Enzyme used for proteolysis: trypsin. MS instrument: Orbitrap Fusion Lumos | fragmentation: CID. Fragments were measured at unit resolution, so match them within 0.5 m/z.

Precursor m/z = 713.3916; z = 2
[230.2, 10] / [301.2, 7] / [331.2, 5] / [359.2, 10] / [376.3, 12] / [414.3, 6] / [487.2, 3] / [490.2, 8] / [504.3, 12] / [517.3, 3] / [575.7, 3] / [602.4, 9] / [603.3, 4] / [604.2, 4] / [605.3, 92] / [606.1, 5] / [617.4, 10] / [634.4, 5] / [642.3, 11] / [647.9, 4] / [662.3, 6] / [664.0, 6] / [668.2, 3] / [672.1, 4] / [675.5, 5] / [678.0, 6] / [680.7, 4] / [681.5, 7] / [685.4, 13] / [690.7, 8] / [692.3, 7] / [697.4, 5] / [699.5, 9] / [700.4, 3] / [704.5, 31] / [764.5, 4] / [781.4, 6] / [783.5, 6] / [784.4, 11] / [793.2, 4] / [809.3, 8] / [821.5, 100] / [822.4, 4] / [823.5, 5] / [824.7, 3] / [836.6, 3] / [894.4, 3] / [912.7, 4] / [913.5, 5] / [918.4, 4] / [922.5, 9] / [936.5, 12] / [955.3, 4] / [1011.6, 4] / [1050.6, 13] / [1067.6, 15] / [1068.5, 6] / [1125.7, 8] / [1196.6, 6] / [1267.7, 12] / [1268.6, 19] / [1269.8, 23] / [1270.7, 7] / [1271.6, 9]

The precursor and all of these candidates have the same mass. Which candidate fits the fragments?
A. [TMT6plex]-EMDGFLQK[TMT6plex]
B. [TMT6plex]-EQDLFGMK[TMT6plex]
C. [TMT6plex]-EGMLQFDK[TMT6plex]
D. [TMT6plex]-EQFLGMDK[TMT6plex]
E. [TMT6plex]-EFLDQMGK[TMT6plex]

A = [TMT6plex]-EMDGFLQK[TMT6plex].

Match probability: 0.99
Assigned peaks: 821.5 y5 | 605.3 b3 | 704.5 prec-H2O²⁺ | 1067.6 y7 | 1050.6 b7 or y7-NH3 | 936.5 y6 | 504.3 y2 | 376.3 y1 | 359.2 b1 | 617.4 y3 | 922.5 b6 | 490.2 b2 | 809.3 b5 | 662.3 b4 | 781.4 a5 | 1068.5 y7 isotope | 606.1 b3 isotope | 634.4 a4 | 331.2 a1 | 822.4 y5 isotope | 764.5 y4 | 487.2 y2-NH3